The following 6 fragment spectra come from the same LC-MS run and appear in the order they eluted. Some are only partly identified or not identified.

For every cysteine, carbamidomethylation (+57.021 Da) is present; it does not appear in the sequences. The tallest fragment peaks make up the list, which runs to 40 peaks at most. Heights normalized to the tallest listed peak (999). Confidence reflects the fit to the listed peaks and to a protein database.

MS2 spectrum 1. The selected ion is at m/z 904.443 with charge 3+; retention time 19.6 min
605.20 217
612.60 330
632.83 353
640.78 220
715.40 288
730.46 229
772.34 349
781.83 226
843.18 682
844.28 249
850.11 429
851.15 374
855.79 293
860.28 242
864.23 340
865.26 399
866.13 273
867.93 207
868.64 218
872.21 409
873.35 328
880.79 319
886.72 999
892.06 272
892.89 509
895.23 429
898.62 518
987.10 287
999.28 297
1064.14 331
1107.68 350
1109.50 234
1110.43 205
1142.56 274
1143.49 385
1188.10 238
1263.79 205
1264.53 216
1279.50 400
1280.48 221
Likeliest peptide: QGPSGASGERGPP(+15.99)GPVGPPGLAGPP(+15.99)GESGR, 20% or QGPSGASGERGPPGPVGPP(+15.99)GLAGPP(+15.99)GESGR, 10%
These differ only in where the modification sits.
Ions assigned (first sequence):
y7: 715.40
y8: 772.34
y9: 843.18
y14: 1264.53
y14++: 632.83
y19++: 864.23
y20++: 892.89
y23++: 1064.14
y24++: 1107.68
y25++: 1143.49
y28++: 1263.79
b19++: 850.11
b23++: 999.28
b27-H2O++: 1188.10
precursor-H2O+++: 898.62
y9 isotope: 844.28

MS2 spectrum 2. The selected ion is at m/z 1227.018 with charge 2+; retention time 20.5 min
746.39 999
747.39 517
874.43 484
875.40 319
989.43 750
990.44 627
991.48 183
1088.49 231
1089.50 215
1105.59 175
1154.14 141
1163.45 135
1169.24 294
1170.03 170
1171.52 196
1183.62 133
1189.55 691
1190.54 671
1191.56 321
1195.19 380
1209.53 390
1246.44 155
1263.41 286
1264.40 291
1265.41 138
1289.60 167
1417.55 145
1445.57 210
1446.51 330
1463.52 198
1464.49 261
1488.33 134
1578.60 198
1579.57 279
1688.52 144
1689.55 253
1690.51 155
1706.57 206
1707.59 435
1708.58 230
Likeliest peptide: NGAGQAECSCQ(+0.98)VTVDGAPTSENAK with an M+1 precursor, 40% or N(+0.98)GAGQAECSCQVTVDGAPTSENAK with an M+1 precursor, 35% or NGAGQ(+0.98)AECSCQVTVDGAPTSENAK with an M+1 precursor, 10%
Organism: Equus caballus
Ions assigned (first sequence):
y7: 746.39
y9: 874.43
y10: 989.43
y11: 1088.49
y12: 1189.55
y14: 1417.55
y21++: 1105.59
b12: 1263.41
b14: 1463.52
b15: 1578.60
b17: 1706.57
y12-H2O: 1171.52
b12-NH3: 1246.44
b14-H2O: 1445.57
b14-NH3: 1446.51
b17-NH3: 1689.55
y7 isotope: 747.39
b17-NH3 isotope: 1690.51

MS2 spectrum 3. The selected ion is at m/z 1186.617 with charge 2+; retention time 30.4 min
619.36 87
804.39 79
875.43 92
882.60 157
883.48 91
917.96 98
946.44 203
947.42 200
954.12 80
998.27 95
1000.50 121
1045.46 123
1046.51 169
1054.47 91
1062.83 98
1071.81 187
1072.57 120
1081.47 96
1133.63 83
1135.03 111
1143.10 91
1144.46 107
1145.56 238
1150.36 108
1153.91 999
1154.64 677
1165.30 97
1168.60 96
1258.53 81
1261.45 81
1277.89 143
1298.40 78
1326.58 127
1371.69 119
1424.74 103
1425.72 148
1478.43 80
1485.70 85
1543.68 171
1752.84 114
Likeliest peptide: LDEEVNKGDILVVAAGQPEM(+15.99)VK with an M+2 precursor, 75% or LDEEVNKGDILVVAAGQP(+15.99)EMVK with an M+2 precursor, 10%
These differ only in where the modification sits.
Organism: Equus caballus
Ions assigned (first sequence):
y5: 619.36
y7: 804.39
y8: 875.43
y9: 946.44
y10: 1045.46
y11: 1144.46
y14: 1485.70
y20++: 1071.81
b9: 1000.50
b13: 1424.74

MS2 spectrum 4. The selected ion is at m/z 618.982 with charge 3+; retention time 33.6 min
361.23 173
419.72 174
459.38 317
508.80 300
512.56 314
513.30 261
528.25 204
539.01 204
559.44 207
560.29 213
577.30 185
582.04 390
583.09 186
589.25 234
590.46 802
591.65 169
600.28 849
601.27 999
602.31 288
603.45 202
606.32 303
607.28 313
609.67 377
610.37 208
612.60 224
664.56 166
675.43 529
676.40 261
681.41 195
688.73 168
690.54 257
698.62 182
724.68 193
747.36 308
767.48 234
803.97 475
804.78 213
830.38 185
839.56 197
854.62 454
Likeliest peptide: KEENLSEWYSQVITK with an M+1 precursor, 99%
Modifications: none; Calculated mass: 1852.9207 Da; Order not shown by the fragments: K1-S6, S10-V12
Ions assigned:
y3: 361.23
y6: 675.43
y7++: 419.72
y8++: 512.56
y9++: 577.30
b7: 830.38
b8++: 508.80
b9++: 590.46
b12++: 747.36
b13++: 803.97
b14++: 854.62
y6 isotope: 676.40

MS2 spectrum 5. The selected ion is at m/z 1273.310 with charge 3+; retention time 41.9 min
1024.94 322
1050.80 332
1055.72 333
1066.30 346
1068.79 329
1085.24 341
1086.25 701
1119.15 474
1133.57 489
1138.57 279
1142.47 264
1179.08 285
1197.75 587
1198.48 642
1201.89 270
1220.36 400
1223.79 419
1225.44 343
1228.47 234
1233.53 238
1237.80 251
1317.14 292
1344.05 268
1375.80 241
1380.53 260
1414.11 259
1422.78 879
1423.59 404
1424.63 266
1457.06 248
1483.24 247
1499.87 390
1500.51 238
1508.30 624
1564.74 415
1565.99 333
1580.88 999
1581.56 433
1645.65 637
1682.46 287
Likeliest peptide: GPDQYKIPAVSDVPTELHVSFLPPSQNSNTLYSSK with an M+2 precursor, 40% or GPDQYKIPAVSDVPTELHVSFLPPSQNSN(+0.98)TLYSSK with an M+1 precursor, 10% or GPDQYKIPAVSDVPTELHVSFLPPSQN(+0.98)SNTLYSSK with an M+1 precursor, 5%
The 1 Da shift has two readings: isotope or deamidation.
Ions assigned (first sequence):
y11: 1228.47
y13: 1422.78
y22++: 1223.79
y29++: 1564.74
y30+++: 1086.25
b22++: 1197.75
b11-H2O: 1138.57
y13 isotope: 1423.59

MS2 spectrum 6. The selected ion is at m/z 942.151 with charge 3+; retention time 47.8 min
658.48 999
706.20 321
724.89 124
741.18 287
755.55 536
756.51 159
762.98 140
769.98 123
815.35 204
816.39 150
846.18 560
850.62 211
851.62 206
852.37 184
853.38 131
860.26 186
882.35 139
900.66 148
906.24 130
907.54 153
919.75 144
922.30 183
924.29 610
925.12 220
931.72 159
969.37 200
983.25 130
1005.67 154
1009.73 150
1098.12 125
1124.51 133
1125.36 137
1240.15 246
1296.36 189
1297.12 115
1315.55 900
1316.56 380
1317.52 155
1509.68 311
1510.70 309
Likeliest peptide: GQILAM(+15.99)ANPIVGN(+0.98)GGVPDTAALDDLGLSK, 75%
Ions assigned:
y8: 860.26
y13: 1315.55
y13++: 658.48
y19++: 900.66
y21++: 1005.67
y23++: 1098.12
b8: 815.35
b11: 1124.51
b15++: 706.20
b16: 1509.68
b16++: 755.55
b21++: 983.25
b18-H2O++: 852.37
b27++ or b13: 1296.36
y13 isotope: 1316.56
b16 isotope: 1510.70

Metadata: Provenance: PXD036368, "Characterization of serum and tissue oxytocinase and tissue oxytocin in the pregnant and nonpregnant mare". Sample organism: Equus caballus. Protease for the digest: trypsin. Analysis was carried out on Orbitrap Fusion. Low-resolution MS/MS; allow 0.5 m/z on fragment masses.